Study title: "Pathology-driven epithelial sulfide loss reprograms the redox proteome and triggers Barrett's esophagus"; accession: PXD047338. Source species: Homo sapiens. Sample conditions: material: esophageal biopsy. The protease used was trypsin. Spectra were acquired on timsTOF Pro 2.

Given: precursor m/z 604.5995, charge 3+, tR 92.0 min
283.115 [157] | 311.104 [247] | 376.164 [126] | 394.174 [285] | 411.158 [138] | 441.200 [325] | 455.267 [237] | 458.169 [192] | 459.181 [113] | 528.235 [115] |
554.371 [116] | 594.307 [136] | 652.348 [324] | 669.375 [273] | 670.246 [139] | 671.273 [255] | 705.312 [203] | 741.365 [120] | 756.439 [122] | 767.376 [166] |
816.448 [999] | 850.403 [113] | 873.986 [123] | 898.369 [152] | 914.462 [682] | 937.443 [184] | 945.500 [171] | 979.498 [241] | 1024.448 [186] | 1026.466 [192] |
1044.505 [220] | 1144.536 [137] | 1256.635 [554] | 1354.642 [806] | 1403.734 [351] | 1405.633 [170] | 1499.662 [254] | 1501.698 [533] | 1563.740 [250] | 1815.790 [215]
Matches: {"M(ox)YFPDVEFDIKS(ph)PK": "strong"}
PTMs: oxidation on M1 and phosphorylation on S12 | Calculated mass: 1810.7889 Da | Error: -6.7 ppm | Backbone bonds with an ion: 7 of 13 | Organism: Homo sapiens | Precursor neutral mass: 1810.777 Da
Ion assignments:
* 411.158 = y3+
* 652.348 = y5+
* 767.376 = y6+
* 1354.642 = y11+
* 1501.698 = y12+
* 311.104 = b2+
* 458.169 = b3+
* 670.246 = b5+
* 898.369 = b7+
* 554.371 = y5-H3PO4+
* 816.448 = y7-H3PO4+
* 945.500 = y8-H3PO4+
* 1026.466 = y8-NH3+
* 1256.635 = y11-H3PO4+
* 1403.734 = y12-H3PO4+
* 394.174 = b3-CH4SO+
* 283.115 = a2+
* 441.200 = PDVE internal